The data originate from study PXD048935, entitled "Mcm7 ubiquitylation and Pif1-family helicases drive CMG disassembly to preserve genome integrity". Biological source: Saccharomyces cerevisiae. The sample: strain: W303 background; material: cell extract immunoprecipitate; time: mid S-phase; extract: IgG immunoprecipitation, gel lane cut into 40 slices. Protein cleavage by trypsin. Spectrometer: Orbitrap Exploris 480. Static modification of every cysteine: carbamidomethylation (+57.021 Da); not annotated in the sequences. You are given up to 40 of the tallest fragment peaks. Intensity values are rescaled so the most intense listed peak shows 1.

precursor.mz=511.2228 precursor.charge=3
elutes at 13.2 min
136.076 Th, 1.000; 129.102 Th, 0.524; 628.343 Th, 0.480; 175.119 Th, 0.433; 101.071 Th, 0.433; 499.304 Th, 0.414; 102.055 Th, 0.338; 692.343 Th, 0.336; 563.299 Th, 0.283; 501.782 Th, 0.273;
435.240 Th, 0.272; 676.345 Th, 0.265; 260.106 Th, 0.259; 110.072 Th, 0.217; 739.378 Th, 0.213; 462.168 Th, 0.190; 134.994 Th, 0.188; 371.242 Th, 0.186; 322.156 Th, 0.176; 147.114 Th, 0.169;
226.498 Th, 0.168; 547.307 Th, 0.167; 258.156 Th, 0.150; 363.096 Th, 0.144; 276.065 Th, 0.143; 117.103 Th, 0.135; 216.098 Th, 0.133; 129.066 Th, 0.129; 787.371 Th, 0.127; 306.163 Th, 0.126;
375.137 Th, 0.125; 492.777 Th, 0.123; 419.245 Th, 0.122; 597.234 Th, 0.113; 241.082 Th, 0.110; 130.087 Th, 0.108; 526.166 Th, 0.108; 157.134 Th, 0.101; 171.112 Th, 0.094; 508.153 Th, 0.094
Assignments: 101.071 -> Q immonium, 102.055 -> E immonium, 136.076 -> Y immonium, 175.119 -> y1, 258.156 -> y2-CH4SO, 260.106 -> b2, 322.156 -> y2, 363.096 -> int(CDS), 371.242 -> y3-CH4SO, 375.137 -> b3, 435.240 -> y3, 462.168 -> b4, 499.304 -> y4-CH4SO, 526.166 -> int(CDSY), 563.299 -> y4, 628.343 -> y5-CH4SO, 692.343 -> y5
Proposed peptide: VCDSYSQEQIM(ox)R (prob. 0.99)
Elemental formula: C61H98N18O24S2; Monoisotopic mass: 1530.6443 Da; Intensity explained: 58%; Bonds covered: 8 of 11; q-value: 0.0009; From protein: Protein DIA2 (DIA2, Q08496); Protein's organism: Saccharomyces cerevisiae; Observed mass: 1530.647 Da; Order not shown by the fragments: V1-C2, Y5-Q7